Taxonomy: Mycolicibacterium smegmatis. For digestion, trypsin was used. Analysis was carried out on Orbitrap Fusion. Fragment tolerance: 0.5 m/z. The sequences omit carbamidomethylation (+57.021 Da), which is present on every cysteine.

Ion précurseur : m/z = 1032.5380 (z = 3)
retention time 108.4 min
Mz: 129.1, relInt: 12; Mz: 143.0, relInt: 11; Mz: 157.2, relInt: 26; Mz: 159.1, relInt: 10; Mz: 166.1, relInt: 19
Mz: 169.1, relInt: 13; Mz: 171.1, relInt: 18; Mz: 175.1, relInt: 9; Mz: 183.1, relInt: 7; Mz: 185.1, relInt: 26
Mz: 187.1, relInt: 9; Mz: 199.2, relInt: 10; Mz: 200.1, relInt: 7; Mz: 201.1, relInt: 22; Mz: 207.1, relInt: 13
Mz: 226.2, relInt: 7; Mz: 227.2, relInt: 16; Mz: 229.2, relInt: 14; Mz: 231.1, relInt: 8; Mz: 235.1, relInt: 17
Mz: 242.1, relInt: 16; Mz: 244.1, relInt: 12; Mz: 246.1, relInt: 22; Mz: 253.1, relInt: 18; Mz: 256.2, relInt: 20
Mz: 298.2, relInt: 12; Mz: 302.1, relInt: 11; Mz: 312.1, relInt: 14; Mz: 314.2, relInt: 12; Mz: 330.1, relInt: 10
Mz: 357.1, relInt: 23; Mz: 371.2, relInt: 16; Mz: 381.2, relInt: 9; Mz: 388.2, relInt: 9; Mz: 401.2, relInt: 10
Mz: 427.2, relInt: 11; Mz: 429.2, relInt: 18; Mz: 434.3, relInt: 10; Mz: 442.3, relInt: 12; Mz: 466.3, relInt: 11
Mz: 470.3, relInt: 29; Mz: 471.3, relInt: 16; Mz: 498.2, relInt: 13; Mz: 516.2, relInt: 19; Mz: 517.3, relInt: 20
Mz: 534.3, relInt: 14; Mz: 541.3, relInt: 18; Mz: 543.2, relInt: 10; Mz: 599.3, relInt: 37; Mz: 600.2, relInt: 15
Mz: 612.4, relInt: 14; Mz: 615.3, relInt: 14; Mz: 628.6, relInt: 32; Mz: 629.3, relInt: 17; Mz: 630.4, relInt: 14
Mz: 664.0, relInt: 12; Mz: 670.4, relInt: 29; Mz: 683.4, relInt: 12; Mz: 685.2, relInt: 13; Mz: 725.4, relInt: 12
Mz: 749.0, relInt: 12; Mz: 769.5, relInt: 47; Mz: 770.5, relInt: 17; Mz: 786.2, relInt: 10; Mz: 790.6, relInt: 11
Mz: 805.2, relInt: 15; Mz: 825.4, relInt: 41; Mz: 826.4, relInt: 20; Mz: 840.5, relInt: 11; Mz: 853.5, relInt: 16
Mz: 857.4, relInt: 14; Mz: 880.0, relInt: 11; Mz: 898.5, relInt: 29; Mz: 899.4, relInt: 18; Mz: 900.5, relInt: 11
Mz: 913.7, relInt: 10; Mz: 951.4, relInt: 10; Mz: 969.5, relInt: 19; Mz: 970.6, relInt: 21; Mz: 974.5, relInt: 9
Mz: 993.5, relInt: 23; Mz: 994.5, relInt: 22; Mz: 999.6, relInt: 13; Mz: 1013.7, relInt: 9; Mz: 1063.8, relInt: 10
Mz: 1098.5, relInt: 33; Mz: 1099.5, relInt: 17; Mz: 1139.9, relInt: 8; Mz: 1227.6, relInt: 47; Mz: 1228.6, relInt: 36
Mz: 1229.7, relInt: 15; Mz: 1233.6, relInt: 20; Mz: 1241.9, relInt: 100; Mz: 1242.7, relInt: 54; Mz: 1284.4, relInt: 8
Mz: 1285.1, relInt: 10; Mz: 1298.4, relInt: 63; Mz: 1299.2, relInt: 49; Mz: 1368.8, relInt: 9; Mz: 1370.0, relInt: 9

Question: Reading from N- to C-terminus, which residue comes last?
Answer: The residue is glycine (G).

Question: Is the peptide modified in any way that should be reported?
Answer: No, nothing to report.

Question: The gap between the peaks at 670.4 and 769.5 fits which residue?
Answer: The gap is 99.1, which matches valine (V), residue mass 99.1.

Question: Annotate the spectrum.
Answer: 246.1 (y3); 388.2 (y5); 857.4 (y9); 429.2 (y9(2+)); 970.6 (y10); 244.1 (b2); 357.1 (b3); 470.3 (b4); 599.3 (b5); 670.4 (b6); 769.5 (b7); 898.5 (b8); 969.5 (b9); 1227.6 (b11); 749.0 (b14(2+)); 1241.9 (b23(2+)); 1298.4 (b24(2+)); 226.2 (b2-18); 442.3 (a4); 840.5 (y9-17 or b16-17(2+)); 999.6 (b19(2+) or y20(2+)); 1098.5 (b10 or y11); 600.2 (b5 iso1); 770.5 (b7 iso1); 899.4 (b8 iso1); 1228.6 (b11 iso1)

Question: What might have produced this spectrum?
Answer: KDLIEAVEAEEPATEAETAQIKDLIAALGG
Est. probability: 99%

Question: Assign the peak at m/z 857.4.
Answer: The annotation at m/z 857.4 is y9, which stands for the last 9 residues (KDLIAALGG), charge 1+.

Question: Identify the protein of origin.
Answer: Uncharacterized protein MSMEG_6518/MSMEI_6344 (MSMEG_6518, A0R6E3), residues 100 to 129.